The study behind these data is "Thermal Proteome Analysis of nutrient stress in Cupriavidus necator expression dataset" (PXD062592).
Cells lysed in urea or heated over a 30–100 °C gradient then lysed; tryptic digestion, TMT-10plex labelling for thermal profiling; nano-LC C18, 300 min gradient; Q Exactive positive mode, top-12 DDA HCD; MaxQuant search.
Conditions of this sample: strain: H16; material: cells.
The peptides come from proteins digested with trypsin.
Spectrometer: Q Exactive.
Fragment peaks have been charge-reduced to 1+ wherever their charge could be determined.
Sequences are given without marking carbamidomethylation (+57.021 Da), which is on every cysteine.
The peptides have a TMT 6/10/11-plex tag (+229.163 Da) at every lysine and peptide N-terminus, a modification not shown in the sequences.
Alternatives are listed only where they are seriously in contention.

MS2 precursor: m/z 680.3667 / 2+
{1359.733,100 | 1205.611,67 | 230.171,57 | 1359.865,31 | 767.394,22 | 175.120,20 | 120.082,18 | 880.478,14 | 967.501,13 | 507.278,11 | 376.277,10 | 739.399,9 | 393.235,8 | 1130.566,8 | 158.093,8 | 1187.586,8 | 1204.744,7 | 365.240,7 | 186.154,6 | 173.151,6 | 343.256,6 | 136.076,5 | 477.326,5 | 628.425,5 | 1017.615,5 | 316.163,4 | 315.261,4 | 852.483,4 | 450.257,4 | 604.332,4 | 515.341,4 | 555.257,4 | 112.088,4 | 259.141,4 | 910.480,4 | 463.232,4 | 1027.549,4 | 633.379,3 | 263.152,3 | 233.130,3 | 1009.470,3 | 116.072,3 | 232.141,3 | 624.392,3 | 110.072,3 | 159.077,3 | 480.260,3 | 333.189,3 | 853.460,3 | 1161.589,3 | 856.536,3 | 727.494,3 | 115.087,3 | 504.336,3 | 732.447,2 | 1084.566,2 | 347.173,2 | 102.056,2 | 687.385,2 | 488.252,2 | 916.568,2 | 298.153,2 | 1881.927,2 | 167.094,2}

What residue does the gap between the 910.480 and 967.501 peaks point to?
Gap: 57.021 | Match: glycine (G) | Residue mass: 57.021

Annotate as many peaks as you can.
175.120 → y1 +R
333.189 → y3 +GT
480.260 → y4 +F
853.460 → y7 +PYL
910.480 → y8 +G
967.501 → y9 +G
393.235 → b1 +Y
450.257 → b2 +G
507.278 → b3 +G
604.332 → b4 +P
767.394 → b5 +Y
880.478 → b6 +L
1027.549 → b7 +F
1084.566 → b8 +G
158.093 → y1-NH3
259.141 → y2-NH3
316.163 → y3-NH3
463.232 → y4-NH3
365.240 → a1
739.399 → a5
852.483 → a6
1359.733 → precursor
112.088 → imm R-NH3
120.082 → imm F
136.076 → imm Y
230.171 → whole tag

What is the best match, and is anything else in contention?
{"YGGPYLFGTR": "almost certain"}

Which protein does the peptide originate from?
Glutathione S-transferase (H16_A2861, Q0K7T3), residues 149 to 158.

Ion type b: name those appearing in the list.
b1, b2, b3, b4, b5, b6, b7 and b8.